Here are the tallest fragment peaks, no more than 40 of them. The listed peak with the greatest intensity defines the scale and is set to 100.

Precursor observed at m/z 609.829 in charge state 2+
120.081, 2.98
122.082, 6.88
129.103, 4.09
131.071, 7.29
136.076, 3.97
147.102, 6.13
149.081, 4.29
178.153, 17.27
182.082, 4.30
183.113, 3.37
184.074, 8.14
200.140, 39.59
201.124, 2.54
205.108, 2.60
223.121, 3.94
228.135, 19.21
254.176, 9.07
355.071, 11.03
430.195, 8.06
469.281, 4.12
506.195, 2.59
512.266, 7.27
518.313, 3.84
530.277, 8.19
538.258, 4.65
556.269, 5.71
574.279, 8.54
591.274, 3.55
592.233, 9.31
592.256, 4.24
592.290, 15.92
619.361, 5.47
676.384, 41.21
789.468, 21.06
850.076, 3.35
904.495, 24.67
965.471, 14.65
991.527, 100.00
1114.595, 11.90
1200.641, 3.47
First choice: NLSDIGTIMRV
Conf.: 99%
Theoretical neutral mass: 1217.6438 Da | Matched intensity: 57% | Cleavages seen: 6 of 10 | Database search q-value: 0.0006 | Species: Homo sapiens
Assignments: int LS-H2O 183.113, a2 200.140, int LS 201.124, b2 228.135, b4 430.195, y4 518.313, y5 619.361, y6 676.384, y7 789.468, y8 904.495, y9 991.527

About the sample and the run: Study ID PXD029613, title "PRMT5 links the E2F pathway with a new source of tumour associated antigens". In terms of species, the sample is from Homo sapiens. Immunopeptidomics of HLA class I peptides from HCT116 colon cancer cells treated with the PRMT5 inhibitor T1-44 or DMSO vehicle. The aim is to find retained-intron-derived peptides presented on MHC class I after PRMT5 inhibition. Sample details: strain: HCT116; material: colon cancer cells. Digestion protocol: none (no protease). Mass spectrometer: Orbitrap Fusion Lumos.